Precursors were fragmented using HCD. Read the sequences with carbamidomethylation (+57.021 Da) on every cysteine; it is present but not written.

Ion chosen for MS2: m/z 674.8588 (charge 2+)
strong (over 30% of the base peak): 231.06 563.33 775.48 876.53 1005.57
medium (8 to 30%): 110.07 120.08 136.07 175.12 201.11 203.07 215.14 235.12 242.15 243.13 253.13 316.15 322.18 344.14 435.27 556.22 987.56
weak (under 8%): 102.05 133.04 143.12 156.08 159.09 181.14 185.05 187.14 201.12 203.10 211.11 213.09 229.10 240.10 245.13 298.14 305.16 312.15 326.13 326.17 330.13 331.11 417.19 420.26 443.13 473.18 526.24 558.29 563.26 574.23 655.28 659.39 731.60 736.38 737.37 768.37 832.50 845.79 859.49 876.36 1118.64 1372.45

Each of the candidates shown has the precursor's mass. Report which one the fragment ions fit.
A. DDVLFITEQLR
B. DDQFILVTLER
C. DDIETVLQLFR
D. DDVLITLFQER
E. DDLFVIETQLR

C, which is DDIETVLQLFR. Matched b and y ions by option: 4 for A, 3 for B, 12 for C, 4 for D and 5 for E.

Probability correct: 0.99
Labelled peaks: 876.53 [y7], 1005.57 [y8], 775.48 [y6], 563.33 [y4], 231.06 [b2], 344.14 [b3], 175.12 [y1], 322.18 [y2], 987.56 [y8-18], 120.08 [Imm-F], 435.27 [y3], 556.22 [b5-18], 243.13 [internal-IE], 316.15 [a3], 215.14 [internal-IE-28], 203.07 [a2], 242.15 [internal-LQ], 574.23 [b5], 655.28 [b6-18], 201.12 [internal-TV], 473.18 [b4], 102.05 [Imm-E], 768.37 [b7-18], 1118.64 [y9], 326.13 [b3-18], 305.16 [y2-17], 659.39 [y5-17]